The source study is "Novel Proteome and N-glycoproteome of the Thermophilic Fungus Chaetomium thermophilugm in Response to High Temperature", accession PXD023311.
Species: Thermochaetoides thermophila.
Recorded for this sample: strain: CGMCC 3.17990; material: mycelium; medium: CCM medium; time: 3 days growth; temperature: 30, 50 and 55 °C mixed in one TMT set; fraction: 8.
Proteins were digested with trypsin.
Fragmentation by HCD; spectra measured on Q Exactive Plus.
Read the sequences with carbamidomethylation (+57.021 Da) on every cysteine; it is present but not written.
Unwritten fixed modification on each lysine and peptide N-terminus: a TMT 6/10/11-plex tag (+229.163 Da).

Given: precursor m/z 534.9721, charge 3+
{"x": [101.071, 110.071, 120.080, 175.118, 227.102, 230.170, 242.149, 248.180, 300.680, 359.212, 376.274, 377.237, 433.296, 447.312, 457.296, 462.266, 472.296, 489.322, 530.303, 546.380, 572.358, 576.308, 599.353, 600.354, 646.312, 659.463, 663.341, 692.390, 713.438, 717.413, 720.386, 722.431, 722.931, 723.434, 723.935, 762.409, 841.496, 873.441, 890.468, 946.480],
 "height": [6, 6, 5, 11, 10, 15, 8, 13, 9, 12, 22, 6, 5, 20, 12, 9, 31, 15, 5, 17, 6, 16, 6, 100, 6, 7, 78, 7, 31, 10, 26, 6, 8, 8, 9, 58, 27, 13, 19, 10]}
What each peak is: 175.12 -> y1 | 462.27 -> y4 | 576.31 -> y5 | 663.34 -> y6 | 762.41 -> y7 | 890.47 -> y8 | 359.21 -> b1 | 472.30 -> b2 | 600.35 -> b3 | 713.44 -> b4 | 841.50 -> b5 | 646.31 -> y6-NH3 | 873.44 -> y8-NH3 | 572.36 -> a3 | 242.15 -> internal-LQ | 101.07 -> imm. Q | 230.17 -> cleaved tag
Sequences that fit:
* ELQLQVSNSSLR - very strong
Formula: C65[13C]4H120N19[15N]O23
Calculated monoisotopic mass: 1601.8940 Da
Backbone bonds with an ion: 9 of 11
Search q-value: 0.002
Protein match: Putative ADP-ribosylation factor-binding protein (CTHT_0017470, G0S2J7)
Protein positions: 525-536
Protein's organism: Chaetomium thermophilum
Residues the ladder does not order: S9-L11